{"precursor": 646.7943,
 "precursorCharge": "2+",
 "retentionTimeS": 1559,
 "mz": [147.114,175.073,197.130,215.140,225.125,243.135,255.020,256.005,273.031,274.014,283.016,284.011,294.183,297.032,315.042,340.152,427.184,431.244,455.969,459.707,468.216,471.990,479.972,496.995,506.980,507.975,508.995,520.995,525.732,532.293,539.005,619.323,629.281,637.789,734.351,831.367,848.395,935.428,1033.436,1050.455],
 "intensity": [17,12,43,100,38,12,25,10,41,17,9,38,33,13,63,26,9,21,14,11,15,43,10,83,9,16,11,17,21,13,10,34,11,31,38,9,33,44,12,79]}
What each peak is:
y1 147.114
a2 215.140
b2-H2O 225.125
b2 243.135
y2 294.183
b3-H2O 340.152
b4-H2O 427.184
y3 431.244
y8-NH3++ 459.707
y8++ 468.216
y9++ 525.732
y4 532.293
y5 619.323
prec-H2O++ 637.789
y6 734.351
y7-NH3 831.367
y7 848.395
y8 935.428
y9-NH3 1033.436
y9 1050.455
Peptide call: ELDSNDSTHFK
ID confidence: 99%
Modifications: none | Calculated monoisotopic mass: 1291.5681 Da | Mass error: +4.6 ppm | Backbone bonds with an ion: 9 of 10 | Protein: Centrosomal protein of 162 kDa (CEP162, Q5TB80) | Protein positions: 154-164 | Order not fixed by the main ion series: E1-L2

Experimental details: The sample analysed here came from Homo sapiens. The protease here was trypsin. For these spectra the fragmentation method was HCD.